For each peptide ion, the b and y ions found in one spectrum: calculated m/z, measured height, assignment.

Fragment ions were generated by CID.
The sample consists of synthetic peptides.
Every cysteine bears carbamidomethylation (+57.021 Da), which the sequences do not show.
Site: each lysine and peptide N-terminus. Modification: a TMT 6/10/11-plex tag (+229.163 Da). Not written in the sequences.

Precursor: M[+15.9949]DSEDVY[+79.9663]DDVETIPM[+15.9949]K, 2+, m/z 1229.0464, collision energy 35
376.276 9 y1+
377.206 3 b1+
492.233 10 b2+
523.311 1 y2+
579.265 1 b3+
620.364 100 y3+
708.307 6 b4+
733.448 7 y4+
823.334 15 b5+
834.496 9 y5+
922.403 7 b6+
963.538 8 y6+
1062.607 22 y7+
1165.432 39 b7+
1177.634 22 y8+
1280.459 21 b8+
1292.661 3 y9+
1395.486 19 b9+
1494.554 10 b10+
1535.690 6 y10+
1623.597 12 b11+
1634.759 9 y11+
1724.645 3 b12+
1749.786 4 y12+
1837.729 20 b13+
1965.860 8 y14+

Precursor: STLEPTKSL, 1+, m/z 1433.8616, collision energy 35
531.334 6 b3+
576.392 6 y3+
660.377 35 b4+
677.440 2 y4+
757.429 2 b5+
774.492 100 y5+
858.477 5 b6+
903.535 16 y6+
1016.619 11 y7+
1117.667 15 y8+
1215.735 47 b7+
1302.767 31 b8+

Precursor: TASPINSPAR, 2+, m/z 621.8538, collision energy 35
175.119 5 y1+
246.156 2 y2+
329.188 2 y6++
331.218 44 b1+
343.209 14 y3+
377.714 3 y7++
402.255 41 b2+
421.230 3 y8++
430.241 20 y4+
456.749 3 y9++
489.287 93 b3+
544.284 22 y5+
586.340 14 b4+
657.368 6 y6+
699.424 51 b5+
754.421 100 y7+
813.467 59 b6+
841.453 69 y8+
900.499 73 b7+
912.490 90 y9+
997.552 1 b8+
1068.589 43 b9+

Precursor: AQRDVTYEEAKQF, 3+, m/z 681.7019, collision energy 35
293.187 7 b3++
294.145 5 y2+
301.207 9 b1+
350.701 51 b4++
400.235 7 b5++
429.266 18 b2+
450.759 5 b6++
532.290 25 b7++
572.298 7 y7++
585.367 40 b3+
596.812 93 b8++
651.403 78 y3+
661.333 80 b9++
672.356 7 y9++
696.852 13 b10++
700.394 11 b4+
722.440 47 y4+
729.869 2 y10++
799.462 9 b5+
807.920 4 y11++
851.482 47 y5+
871.949 11 y12++
875.480 42 b11++
900.510 100 b6+
939.510 5 b12++
980.525 16 y6+
1063.573 4 b7+
1143.588 7 y7+
1192.616 7 b8+
1244.636 4 y8+
1321.659 4 b9+
1343.704 11 y9+
1392.696 2 b10+

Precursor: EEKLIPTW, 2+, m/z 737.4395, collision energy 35
306.145 44 y2+
584.871 100 b6++
635.395 81 b7++
958.597 4 b4+
1168.734 78 b6+
1269.782 11 b7+